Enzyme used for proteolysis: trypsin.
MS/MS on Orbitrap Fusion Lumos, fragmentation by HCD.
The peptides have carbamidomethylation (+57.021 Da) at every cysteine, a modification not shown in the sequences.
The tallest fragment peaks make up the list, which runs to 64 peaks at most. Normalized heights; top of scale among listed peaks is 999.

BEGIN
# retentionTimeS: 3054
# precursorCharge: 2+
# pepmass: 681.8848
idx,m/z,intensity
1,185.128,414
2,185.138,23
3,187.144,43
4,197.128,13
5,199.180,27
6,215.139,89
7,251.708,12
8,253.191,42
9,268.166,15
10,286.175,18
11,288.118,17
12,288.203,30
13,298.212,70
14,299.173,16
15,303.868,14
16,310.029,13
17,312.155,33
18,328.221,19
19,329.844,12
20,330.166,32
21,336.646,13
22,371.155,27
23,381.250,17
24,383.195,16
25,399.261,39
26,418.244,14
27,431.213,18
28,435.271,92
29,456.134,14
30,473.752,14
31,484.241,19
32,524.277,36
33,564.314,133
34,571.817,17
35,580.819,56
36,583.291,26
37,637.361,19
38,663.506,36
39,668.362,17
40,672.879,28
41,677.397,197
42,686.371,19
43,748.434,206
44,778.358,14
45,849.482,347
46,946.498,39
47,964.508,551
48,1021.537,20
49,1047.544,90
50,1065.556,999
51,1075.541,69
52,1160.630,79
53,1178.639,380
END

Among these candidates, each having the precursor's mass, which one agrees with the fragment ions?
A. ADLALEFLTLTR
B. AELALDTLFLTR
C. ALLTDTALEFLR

Answer: C (ALLTDTALEFLR). The number of matched b and y ions is 0 for A, 0 for B and 13 for C.

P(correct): 99%
Assignments: b2 at 185.128, int LT-CO at 187.144, int LT-H2O at 197.128, int LT at 215.139, int TAL-H2O at 268.166, int TAL at 286.175, int DTA at 288.118, y2 at 288.203, b3 at 298.212, int LTD-H2O at 312.155, int LLT at 328.221, int LTD at 330.166, b4-H2O at 381.250, b4 at 399.261, y3-NH3 at 418.244, int LTDT at 431.213, y3 at 435.271, y8-H2O^2 at 473.752, y9-H2O^2 at 524.277, y4 at 564.314, y10-H2O^2 at 580.819, y11-H2O^2 at 637.361, b7-H2O at 668.362, precursor-H2O^2 at 672.879, y5 at 677.397, b7 at 686.371, y6 at 748.434, y7 at 849.482, y8-H2O at 946.498, y8 at 964.508, y9-H2O at 1047.544, y9 at 1065.556, y10-H2O at 1160.630, y10 at 1178.639